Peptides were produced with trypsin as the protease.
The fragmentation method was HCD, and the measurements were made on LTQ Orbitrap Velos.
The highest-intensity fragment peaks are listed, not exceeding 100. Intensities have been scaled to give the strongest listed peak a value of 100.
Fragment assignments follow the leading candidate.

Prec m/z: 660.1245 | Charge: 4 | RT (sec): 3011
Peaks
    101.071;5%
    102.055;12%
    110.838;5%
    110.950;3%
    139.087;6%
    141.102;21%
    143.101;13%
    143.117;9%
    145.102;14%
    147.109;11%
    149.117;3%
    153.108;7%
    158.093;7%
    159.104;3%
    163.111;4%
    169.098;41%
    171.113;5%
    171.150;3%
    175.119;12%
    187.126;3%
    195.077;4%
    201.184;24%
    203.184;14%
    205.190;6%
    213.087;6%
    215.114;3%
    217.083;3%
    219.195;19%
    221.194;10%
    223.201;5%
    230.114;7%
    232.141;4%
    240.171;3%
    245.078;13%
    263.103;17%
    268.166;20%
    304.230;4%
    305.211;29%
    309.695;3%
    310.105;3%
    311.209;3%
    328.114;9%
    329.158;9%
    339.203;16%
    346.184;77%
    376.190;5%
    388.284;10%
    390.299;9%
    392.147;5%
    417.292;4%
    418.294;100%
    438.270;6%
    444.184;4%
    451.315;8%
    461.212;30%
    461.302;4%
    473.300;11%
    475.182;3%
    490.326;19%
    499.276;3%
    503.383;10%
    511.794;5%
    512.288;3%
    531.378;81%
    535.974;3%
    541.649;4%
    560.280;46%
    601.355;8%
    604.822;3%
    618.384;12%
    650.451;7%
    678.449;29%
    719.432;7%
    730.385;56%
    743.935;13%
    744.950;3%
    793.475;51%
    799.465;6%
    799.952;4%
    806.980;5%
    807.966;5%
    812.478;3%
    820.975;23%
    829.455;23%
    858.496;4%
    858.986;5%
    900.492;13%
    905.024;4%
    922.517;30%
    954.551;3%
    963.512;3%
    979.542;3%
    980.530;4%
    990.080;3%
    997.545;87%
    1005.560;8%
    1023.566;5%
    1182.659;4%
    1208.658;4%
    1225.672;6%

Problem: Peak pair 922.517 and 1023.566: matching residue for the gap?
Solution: The residue matching the gap of 101.049 is threonine (T), residue mass 101.048.

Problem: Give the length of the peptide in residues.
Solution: Residues: 19.

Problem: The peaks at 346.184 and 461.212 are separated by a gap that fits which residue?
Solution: Measured gap 115.028 versus residue mass 115.027: a match to aspartate (D).

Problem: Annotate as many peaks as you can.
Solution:
m/z 175.119: y1 +R
m/z 232.141: y2 +G
m/z 346.184: y3 +N
m/z 461.212: y4 +D
m/z 560.280: y5 +V
m/z 730.385: y7 +AV
m/z 829.455: y8 +V
m/z 900.492: y9 +A
m/z 997.545: y10 +P
m/z 499.276: y10++
m/z 743.935: y12++ +GK[+304.2054]
m/z 807.966: y13++ +Q
m/z 858.496: y14++ +T
m/z 980.530: y16++ +DE
m/z 418.294: b1 +[+304.2054]-L
m/z 531.378: b2 +L
m/z 678.449: b3 +F
m/z 793.475: b4 +D
m/z 922.517: b5 +E
m/z 1023.566: b6 +T
m/z 1208.658: b8 +QG
m/z 820.975: b9++ +K[+304.2054]
m/z 905.024: b11++ +PA
m/z 954.551: b12++ +V
m/z 990.080: b13++ +A
m/z 158.093: y1-NH3
m/z 215.114: y2-NH3
m/z 329.158: y3-NH3
m/z 444.184: y4-NH3
m/z 979.542: y10-H2O
m/z 1005.560: b6-H2O
m/z 390.299: a1
m/z 503.383: a2
m/z 650.451: a3
m/z 141.102: internal-PA-CO
m/z 143.117: internal-AV-CO
m/z 169.098: internal-PA
m/z 171.113: internal-AV
m/z 217.083: internal-DE-CO
m/z 230.114: internal-TQ
m/z 245.078: internal-DE
m/z 263.103: internal-FD
m/z 268.166: internal-PAV
m/z 339.203: internal-PAVA
m/z 376.190: internal-LFD
m/z 392.147: internal-FDE
m/z 438.270: internal-PAVAV
m/z 490.326: internal-GK[+304.2054]
m/z 618.384: internal-QGK[+304.2054]
m/z 719.432: internal-TQGK[+304.2054]
m/z 101.071: imm. Q
m/z 102.055: imm. E
m/z 305.211: cleaved tag
m/z 858.986: y14++ isotope

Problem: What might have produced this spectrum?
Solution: [+304.2054]-LLFDETQGK[+304.2054]PAVAVVDNGR
Reliability: 0.99